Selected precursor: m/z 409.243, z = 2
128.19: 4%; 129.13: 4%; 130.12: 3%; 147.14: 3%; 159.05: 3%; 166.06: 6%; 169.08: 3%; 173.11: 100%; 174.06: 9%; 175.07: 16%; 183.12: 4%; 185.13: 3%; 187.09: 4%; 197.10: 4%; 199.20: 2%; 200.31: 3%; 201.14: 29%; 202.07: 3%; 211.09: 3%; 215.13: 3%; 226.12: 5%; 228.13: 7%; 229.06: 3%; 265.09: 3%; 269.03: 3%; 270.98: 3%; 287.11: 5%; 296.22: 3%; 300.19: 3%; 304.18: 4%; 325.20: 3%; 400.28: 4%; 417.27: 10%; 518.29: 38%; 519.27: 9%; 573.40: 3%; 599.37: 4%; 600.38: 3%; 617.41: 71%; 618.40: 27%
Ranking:
1) SIVTLER (prob. 0.99)
PTMs: none; Explained intensity: 76%; Bonds covered: 5 of 6; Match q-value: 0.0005; Source protein: Myelin P2 protein (Pmp2, P24526); Location: 83-89
Annotation: [(173.11, "a2"), (617.41, "y5"), (518.29, "y4"), (201.14, "b2"), (618.40, "y5 13C"), (175.07, "y1"), (417.27, "y3"), (519.27, "y4 13C"), (287.11, "y2-NH3"), (599.37, "y5-H2O"), (304.18, "y2"), (183.12, "b2-H2O"), (300.19, "b3")]

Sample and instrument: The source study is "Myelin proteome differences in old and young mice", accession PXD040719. The origin of the sample is Mus musculus. Conditions of this sample: strain: C57BL/6J; material: sciatic nerve myelin fraction (pooled nerves); extract: myelin isolated by sucrose gradient ultracentrifugation. Proteolytic enzyme: trypsin. Measured on Orbitrap Fusion Lumos (HCD). Fragment m/z values are accurate only to about 0.5.